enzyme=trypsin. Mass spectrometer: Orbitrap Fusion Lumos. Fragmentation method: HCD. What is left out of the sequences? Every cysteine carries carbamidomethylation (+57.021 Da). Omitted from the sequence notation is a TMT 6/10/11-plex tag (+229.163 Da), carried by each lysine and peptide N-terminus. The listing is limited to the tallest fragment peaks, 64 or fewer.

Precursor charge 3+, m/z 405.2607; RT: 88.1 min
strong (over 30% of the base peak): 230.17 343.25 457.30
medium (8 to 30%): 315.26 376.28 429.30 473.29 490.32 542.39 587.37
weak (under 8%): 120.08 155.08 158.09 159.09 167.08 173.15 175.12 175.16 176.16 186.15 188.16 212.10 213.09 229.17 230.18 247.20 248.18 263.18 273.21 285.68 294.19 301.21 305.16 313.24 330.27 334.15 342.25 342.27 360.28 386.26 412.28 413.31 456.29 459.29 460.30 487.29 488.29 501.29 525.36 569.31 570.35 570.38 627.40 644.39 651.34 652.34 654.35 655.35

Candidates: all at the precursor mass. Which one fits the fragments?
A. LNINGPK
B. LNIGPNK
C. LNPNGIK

B
Number of matched b and y ions: 5 for A, 9 for B and 3 for C.

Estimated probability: 0.99
Peak labels: 457.30 is b(2), 230.17 is whole tag, 343.25 is b(1), 490.32 is y(2), 376.28 is y(1), 315.26 is a(1), 429.30 is a(2), 587.37 is y(3), 542.39 is a(3), 473.29 is y(2)-NH3, 627.40 is b(4), 570.38 is b(3), 644.39 is y(4), 294.19 is y(3)++, 212.10 is int PN, 155.08 is int GP, 285.68 is y(3)-NH3++, 570.35 is y(3)-NH3